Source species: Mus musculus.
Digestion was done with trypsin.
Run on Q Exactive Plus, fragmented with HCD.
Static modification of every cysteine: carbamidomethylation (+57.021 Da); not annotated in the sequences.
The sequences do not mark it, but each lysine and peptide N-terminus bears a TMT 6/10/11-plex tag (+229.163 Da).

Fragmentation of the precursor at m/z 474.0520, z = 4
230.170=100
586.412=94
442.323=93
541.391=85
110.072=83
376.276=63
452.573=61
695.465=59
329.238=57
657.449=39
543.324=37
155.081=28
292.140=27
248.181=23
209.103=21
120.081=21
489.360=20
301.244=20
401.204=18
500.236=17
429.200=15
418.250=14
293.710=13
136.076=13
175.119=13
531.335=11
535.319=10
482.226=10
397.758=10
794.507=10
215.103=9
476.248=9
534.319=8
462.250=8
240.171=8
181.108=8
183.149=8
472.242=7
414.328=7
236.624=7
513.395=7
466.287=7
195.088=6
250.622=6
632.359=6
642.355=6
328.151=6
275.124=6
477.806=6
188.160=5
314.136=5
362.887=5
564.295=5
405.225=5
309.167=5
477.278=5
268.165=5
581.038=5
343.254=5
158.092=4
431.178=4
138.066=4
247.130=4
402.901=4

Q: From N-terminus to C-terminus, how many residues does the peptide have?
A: Residue count: 14.

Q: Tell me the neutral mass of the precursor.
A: 1892.179 Da = 4 × (m/z − 1.00728).

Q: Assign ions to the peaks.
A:
imm H 110.072
PG internal 155.081
HA-CO internal 181.108
GH internal 195.088
HA internal 209.103
whole tag 230.170
HH-CO internal 247.130
PGI internal 268.165
HH internal 275.124
PGH internal 292.140
y(3)^2 293.710
a(1) 301.244
b(1) 329.238
y(1) 376.276
y(5)^2 397.758
IPGH internal 405.225
a(2) 414.328
PGHH internal 429.200
b(2) 442.323
y(6)^2 466.287
y(2) 489.360
PGHHA internal 500.236
a(3) 513.395
b(3) 541.391
y(8)^2 543.324
y(3) 586.412
y(4) 657.449
b(5) 695.465
y(5) 794.507

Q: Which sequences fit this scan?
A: VLVPGIPGHHAPIK
ID confidence: 99%
Alternatives: none

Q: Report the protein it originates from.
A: WD repeat-containing protein 43 (Wdr43, Q6ZQL4), residues 402 to 415.